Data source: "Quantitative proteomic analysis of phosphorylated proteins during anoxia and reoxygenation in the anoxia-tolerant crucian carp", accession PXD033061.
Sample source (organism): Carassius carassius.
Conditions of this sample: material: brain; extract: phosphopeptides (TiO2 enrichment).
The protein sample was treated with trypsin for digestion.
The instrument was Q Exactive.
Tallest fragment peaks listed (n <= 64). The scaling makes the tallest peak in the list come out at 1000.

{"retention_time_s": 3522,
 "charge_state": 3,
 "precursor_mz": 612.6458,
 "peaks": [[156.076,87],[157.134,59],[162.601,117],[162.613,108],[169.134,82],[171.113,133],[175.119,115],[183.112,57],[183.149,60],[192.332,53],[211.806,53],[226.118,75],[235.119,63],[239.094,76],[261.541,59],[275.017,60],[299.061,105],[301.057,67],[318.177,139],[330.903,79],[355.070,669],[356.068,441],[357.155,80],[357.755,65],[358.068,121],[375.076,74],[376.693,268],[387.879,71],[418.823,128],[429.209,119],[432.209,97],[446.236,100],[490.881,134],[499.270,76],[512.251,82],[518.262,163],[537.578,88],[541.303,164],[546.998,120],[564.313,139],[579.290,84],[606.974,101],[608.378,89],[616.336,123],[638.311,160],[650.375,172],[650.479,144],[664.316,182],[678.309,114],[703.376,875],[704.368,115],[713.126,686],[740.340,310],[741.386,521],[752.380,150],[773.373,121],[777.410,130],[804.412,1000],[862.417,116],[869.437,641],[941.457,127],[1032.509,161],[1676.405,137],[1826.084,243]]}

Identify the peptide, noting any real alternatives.
1. IDNRLEQYTSAVQGNK, high, 99%

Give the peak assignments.
| m/z | ion |
|---|---|
| 318.177 | y3 |
| 429.209 | y4-NH3 |
| 446.236 | y4 |
| 499.270 | b4 |
| 606.974 | prec-NH3+++ |
| 616.336 | y6 |
| 703.376 | y7 |
| 741.386 | b6 |
| 804.412 | y8 |
| 869.437 | b7 |
| 1032.509 | b8 |

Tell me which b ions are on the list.
b4, b6, b7 and b8.

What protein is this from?
Non-muscle caldesmon-like isoform X1 (LOC113060151, A0A6P6LMV6, Carassius auratus), residues 468 to 483; the same sequence is also encoded elsewhere (other genes: 1).